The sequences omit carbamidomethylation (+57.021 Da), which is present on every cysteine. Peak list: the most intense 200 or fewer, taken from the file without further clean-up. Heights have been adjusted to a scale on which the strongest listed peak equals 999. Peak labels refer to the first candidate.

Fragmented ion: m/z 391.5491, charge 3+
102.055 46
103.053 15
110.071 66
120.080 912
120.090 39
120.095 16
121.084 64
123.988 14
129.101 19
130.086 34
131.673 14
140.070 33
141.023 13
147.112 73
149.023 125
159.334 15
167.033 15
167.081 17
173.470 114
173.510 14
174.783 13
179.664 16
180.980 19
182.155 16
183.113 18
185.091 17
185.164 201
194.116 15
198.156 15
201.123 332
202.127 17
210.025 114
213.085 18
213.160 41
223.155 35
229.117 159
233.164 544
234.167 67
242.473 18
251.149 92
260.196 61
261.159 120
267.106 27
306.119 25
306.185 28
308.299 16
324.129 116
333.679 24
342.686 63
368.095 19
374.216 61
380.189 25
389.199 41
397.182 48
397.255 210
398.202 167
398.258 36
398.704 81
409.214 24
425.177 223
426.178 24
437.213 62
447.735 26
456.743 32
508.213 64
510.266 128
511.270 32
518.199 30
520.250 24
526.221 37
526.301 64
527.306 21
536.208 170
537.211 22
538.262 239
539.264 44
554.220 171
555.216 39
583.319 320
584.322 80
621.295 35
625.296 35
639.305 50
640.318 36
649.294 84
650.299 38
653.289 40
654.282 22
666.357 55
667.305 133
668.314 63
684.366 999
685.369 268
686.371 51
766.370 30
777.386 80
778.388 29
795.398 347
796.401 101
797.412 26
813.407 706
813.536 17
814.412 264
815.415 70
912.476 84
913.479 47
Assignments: y(6) = 684.37 | imm F = 120.08 | y(7) = 813.41 | a(2) = 233.16 | y(7)-18 = 795.40 | internal VE-28 = 201.12 | y(5) = 583.32 | y(6)+i = 685.37 | y(7)+i = 814.41 | internal TGEH = 425.18 | y(3) = 397.26 | internal LV-28 = 185.16 | y(7)-18^2 = 398.20 | internal VE = 229.12 | b(2) = 261.16 | internal GEH = 324.13 | y(7)-18+i = 796.40 | internal HI = 251.15 | y(8) = 912.48 | y(7)-18^2+i = 398.70 | y(5)+i = 584.32 | y(1) = 147.11 | y(7)+2i = 815.42 | a(2)+i = 234.17 | imm H = 110.07 | y(4) = 526.30 | imm F+i = 121.08 | y(6)^2 = 342.69 | internal GEHI = 437.21 | y(2) = 260.20 | y(6)-18 = 666.36 | y(6)+2i = 686.37 | y(8)+i = 913.48 | imm E = 102.06 | internal LV = 213.16 | y(3)+i = 398.26 | internal HI-28 = 223.16 | y(1)-17 = 130.09 | y(8)^2 = 456.74 | internal EH = 267.11 | y(8)-18^2 = 447.74 | internal EHI = 380.19 | internal GEH-18 = 306.12 | internal TGEH+i = 426.18 | y(6)-18^2 = 333.68 | y(4)+i = 527.31 | y(1)-18 = 129.10 | internal VE-28+i = 202.13
Proposed sequence: FLVETGEHIK
Certainty: 99%
Calculated mass: 1171.6237 Da
Precursor error: +1.5 ppm
Bond coverage: 8 of 9
From protein: Acetyl-CoA/biotin carboxylase (cut6, B6K3W9)
Position in protein: 742-751

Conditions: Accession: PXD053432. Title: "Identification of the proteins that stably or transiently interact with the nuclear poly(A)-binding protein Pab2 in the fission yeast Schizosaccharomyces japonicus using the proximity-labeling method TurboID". The sample material stems from Schizosaccharomyces japonicus. Sample details: material: vegetative cells; genotype: Pab2-TurboID fusion; treatment: bait: Pab2-TurboID proximity labeling; extract: streptavidin enrichment of biotinylated proteins. The digestion used trypsin. MS/MS on Orbitrap Fusion, fragmentation by HCD.